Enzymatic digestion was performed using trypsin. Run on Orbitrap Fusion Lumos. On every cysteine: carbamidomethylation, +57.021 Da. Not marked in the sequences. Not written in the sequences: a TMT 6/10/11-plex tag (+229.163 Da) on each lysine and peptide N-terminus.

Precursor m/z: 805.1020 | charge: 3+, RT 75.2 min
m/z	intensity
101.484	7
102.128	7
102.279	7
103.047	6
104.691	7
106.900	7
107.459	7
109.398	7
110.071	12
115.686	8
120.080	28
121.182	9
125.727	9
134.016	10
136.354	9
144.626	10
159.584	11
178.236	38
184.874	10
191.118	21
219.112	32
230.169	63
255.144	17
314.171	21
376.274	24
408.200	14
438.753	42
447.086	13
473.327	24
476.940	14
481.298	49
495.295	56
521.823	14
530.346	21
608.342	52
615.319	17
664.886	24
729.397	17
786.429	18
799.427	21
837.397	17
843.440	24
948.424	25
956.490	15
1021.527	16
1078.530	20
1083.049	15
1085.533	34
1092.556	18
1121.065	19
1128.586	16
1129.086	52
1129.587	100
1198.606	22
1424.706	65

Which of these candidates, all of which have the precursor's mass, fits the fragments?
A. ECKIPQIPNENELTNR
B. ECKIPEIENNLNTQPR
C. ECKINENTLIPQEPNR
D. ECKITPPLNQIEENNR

B, which is ECKIPEIENNLNTQPR.

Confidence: 0.99
Assignments:
  230.169 whole tag
  255.144 y2-NH3
  438.753 b3^2+
  495.295 b4^2+
  608.342 b6^2+
  615.319 y5
  664.886 b7^2+
  729.397 b8^2+
  786.429 b9^2+
  799.427 parent-NH3^3+
  843.440 b10^2+
  956.490 y8
  1085.533 y9
  1198.606 y10
  1424.706 y12